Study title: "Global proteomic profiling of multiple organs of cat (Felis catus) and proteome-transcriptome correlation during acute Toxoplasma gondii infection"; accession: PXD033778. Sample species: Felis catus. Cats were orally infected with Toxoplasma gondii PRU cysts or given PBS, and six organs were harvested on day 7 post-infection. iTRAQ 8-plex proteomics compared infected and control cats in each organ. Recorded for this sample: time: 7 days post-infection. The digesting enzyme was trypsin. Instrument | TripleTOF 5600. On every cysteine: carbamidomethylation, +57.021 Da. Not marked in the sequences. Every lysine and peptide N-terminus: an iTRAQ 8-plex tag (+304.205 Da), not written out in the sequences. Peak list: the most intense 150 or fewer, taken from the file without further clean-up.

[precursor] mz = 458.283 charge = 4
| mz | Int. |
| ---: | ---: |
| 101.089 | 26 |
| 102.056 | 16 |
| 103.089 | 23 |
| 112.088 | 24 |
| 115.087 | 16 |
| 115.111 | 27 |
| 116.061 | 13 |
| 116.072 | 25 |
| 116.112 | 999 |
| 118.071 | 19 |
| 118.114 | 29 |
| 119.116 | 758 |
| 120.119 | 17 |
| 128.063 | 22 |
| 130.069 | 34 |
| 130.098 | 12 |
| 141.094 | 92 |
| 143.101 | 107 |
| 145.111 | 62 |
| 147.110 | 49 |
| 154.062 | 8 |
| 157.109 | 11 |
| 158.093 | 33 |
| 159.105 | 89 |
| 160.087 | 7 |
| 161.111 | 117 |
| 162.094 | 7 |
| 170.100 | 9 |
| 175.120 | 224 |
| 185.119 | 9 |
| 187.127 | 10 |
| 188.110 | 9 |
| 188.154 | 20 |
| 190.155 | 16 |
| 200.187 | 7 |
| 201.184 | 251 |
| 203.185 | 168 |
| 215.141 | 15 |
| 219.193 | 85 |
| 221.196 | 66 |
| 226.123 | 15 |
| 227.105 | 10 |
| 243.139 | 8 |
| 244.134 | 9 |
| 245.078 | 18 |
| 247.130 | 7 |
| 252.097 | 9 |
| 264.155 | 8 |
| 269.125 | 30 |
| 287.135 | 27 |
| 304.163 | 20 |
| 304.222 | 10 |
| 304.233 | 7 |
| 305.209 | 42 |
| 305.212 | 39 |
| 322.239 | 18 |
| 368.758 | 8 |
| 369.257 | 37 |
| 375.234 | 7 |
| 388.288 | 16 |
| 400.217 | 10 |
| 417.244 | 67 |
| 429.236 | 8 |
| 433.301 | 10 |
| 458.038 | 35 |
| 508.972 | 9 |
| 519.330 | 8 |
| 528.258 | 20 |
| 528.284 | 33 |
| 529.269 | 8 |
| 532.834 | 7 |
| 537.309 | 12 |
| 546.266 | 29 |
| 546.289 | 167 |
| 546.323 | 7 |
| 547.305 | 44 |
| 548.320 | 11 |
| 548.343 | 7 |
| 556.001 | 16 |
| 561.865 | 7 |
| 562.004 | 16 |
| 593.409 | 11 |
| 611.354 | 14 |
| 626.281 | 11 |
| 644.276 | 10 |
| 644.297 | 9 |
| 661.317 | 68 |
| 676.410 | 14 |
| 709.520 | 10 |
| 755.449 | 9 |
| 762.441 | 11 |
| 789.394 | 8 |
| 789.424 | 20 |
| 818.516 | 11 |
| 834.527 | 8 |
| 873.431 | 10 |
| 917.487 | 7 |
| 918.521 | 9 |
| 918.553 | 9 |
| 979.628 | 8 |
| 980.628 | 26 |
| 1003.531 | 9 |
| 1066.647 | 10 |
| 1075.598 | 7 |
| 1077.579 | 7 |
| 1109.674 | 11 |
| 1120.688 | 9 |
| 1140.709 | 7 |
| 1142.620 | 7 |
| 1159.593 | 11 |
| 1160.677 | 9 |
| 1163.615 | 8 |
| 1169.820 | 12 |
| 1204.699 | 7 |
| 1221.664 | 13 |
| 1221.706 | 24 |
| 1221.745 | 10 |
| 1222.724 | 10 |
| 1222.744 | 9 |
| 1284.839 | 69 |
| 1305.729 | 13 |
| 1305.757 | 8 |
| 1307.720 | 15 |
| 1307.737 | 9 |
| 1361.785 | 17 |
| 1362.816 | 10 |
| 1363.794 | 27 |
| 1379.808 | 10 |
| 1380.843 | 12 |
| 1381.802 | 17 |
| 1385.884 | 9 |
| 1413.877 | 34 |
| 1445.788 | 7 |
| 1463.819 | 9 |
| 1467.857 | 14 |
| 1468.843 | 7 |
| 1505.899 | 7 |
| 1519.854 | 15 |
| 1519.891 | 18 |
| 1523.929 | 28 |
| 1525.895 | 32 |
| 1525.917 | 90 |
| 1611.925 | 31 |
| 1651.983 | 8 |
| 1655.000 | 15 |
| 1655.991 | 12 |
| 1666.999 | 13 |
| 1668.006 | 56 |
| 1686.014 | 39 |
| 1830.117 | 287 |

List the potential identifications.
KKDELER (confidence 99%)

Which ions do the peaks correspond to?
175.120 y1, 304.163 y2, 417.244 y3, 546.289 y4, 661.317 y5, 547.305 y6²⁺, 369.257 b1²⁺, 1169.820 b2, 1284.839 b3, 1413.877 b4, 157.109 y1-H2O, 158.093 y1-NH3, 287.135 y2-NH3, 400.217 y3-NH3, 528.284 y4-H2O, 529.269 y4-NH3, 644.297 y5-NH3, 1075.598 y6-H2O, 709.520 a1, 1385.884 a4, 1830.117 prec, 102.056 immonium E, 112.088 immonium R-NH3, 305.212 cleaved tag, 115.111 tag reporter, 116.112 tag reporter, 118.114 tag reporter, 119.116 tag reporter, 120.119 tag reporter

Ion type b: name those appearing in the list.
b1, b2, b3 and b4.

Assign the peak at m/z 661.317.
The m/z 661.317 peak is y5, meaning the last 5 residues (DELER), charge 1+.